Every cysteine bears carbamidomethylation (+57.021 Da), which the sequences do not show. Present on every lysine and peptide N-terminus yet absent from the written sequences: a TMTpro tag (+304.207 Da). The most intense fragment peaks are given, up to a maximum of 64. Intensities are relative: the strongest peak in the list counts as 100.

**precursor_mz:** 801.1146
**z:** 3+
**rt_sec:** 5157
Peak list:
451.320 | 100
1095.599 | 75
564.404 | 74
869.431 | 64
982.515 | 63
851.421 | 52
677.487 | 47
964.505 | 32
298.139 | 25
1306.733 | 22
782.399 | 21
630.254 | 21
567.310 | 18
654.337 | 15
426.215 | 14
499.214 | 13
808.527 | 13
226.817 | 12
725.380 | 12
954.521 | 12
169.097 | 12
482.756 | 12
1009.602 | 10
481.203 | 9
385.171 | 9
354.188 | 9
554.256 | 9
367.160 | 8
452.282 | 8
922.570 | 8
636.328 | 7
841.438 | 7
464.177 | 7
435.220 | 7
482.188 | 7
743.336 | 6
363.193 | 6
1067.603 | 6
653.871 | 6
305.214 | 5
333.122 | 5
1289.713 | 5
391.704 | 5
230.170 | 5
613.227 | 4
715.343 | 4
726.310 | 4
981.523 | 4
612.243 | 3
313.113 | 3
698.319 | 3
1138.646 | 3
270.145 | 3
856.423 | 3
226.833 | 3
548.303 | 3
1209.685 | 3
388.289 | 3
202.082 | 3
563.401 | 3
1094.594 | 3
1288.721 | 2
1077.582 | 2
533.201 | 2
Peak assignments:
169.097,internal PA
202.082,internal SN
298.139,internal PAE
305.214,intact tag
333.122,internal SNM
385.171,internal PAES
451.320,y1
452.282,b1
499.214,internal PAESN
564.404,y2
567.310,b2
630.254,internal PAESNM
636.328,b3-H2O
653.871,y9²⁺
654.337,b3
677.487,y3
725.380,b4
782.399,b5
808.527,y4
841.438,a6
851.421,b6-H2O
869.431,b6
922.570,y5
954.521,a7
964.505,b7-H2O
982.515,b7
1009.602,y6
1067.603,a8
1077.582,b8-H2O
1095.599,b8
1138.646,y7
1209.685,y8
1288.721,y9-H2O
1289.713,y9-NH3
1306.733,y9
Best match: FDSAGSLIPAESNMLIK, very strong
Chemical formula: C95[13C]14H179N21[15N]4O32S
Calculated monoisotopic mass: 2400.3220 Da
Matched intensity: 83%
Cleavages seen: 16 of 16
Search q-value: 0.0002
Neutral mass: 2400.322 Da
Residues whose order the peaks leave open: none

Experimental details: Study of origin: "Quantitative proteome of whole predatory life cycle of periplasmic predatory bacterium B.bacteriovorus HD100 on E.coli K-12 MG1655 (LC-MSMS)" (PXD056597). The sample material stems from Bdellovibrio bacteriovorus HD100. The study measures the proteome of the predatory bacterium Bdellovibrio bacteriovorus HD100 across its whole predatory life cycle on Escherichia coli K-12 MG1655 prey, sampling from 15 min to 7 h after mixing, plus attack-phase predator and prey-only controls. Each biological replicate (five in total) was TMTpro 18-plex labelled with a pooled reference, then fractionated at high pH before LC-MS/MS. Sample conditions: strain: HD100 and K-12 MG1655; material: cell pellet; genotype: wild type; medium: Ca/HEPES buffer. Digestion was done with trypsin. These spectra were measured on Orbitrap Fusion Lumos.